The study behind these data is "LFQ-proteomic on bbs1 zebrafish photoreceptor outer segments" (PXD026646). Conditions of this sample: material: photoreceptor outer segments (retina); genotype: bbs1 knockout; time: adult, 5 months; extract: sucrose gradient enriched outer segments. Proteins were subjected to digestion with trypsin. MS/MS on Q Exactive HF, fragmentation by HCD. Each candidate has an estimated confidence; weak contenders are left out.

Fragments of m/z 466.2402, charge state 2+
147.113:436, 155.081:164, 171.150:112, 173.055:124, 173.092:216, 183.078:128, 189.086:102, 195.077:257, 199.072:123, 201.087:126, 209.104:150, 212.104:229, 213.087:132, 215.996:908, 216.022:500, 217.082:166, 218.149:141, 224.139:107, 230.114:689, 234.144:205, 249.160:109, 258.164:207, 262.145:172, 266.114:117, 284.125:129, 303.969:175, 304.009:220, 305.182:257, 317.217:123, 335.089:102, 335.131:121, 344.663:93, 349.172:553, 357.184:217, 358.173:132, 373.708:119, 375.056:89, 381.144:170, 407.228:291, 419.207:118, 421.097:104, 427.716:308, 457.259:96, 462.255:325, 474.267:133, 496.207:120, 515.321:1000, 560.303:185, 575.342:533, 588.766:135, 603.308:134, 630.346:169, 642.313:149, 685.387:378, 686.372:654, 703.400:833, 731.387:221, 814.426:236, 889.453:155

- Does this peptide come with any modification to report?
  The answer is no.

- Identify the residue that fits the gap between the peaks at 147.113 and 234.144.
  The spacing of 87.031 matches serine (S), whose residue mass is 87.032.

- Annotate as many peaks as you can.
  m/z 147.11: y1
m/z 234.14: y2
m/z 305.18: y3
m/z 515.32: y5
m/z 258.16: y5^2
m/z 630.35: y6
m/z 731.39: y7
m/z 201.09: b2
m/z 249.16: y5-18^2
m/z 183.08: b2-18
m/z 284.13: b3-18
m/z 496.21: b5-18
m/z 173.09: a2

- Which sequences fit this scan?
  EATDPLASK
Estimated confidence: very strong, 99%

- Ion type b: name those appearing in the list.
  b2.

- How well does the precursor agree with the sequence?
  With a calculated m/z of 466.2402, the error comes to 0.0 ppm.

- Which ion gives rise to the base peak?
  The identity of the m/z 515.321 peak is y5: the last 5 residues (PLASK), charge 1+.